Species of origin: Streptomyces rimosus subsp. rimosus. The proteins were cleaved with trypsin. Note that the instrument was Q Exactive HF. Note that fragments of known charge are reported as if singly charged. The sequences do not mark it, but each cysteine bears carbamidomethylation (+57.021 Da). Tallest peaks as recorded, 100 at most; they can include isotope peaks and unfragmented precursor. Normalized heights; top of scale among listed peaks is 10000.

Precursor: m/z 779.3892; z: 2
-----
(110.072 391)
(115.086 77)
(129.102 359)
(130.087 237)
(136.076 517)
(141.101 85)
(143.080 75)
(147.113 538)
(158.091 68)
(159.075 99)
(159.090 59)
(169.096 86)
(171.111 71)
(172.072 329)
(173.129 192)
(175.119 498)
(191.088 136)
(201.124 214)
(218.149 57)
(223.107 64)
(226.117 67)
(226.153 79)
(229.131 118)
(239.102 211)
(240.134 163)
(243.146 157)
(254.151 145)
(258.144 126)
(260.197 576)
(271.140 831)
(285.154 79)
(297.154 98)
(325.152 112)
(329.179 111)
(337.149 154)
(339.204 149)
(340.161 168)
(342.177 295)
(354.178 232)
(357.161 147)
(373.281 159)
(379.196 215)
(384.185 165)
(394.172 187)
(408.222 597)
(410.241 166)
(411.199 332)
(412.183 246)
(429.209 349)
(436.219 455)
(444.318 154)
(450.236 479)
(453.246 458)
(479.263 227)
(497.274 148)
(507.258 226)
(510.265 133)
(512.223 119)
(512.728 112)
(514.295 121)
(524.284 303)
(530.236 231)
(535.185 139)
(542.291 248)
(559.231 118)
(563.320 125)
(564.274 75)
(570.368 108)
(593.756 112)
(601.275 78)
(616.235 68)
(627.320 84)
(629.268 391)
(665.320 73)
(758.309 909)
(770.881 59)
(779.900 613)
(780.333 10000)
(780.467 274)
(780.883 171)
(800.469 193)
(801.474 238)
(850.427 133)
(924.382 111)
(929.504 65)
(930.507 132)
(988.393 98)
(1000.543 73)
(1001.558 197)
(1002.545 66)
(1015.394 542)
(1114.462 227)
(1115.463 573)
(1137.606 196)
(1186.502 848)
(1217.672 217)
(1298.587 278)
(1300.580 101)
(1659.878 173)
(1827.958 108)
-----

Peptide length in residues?
14 residues long.

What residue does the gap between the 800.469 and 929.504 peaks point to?
The gap equals 129.035 and corresponds to glutamate (E), which has a residue mass of 129.043.

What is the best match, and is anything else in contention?
AAYDHAEPCVAIIK (prob. 99%)

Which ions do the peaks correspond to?
- imm. H, 110.072
- a(2), 115.086
- y(1)-H2O, 129.102
- y(1)-NH3, 130.087
- imm. Y, 136.076
- b(2), 143.080
- y(1), 147.113
- y(2), 260.197
- internal-PCV, 357.161
- y(3), 373.281
- y(4), 444.318
- a(6), 601.275
- b(6), 629.268
- b(7), 758.309
- parent-NH3 2+, 770.881
- y(7), 800.469
- y(8), 929.504
- y(9), 1000.543
- b(9), 1015.394
- b(10), 1114.462
- y(10), 1137.606
- b(12), 1298.587

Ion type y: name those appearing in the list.
y1, y2, y3, y4, y7, y8, y9 and y10.

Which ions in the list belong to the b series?
b2, b6, b7, b9, b10 and b12.

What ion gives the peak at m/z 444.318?
The ion observed at m/z 444.318 is y(4). It represents the last 4 residues (AIIK), charge 1+.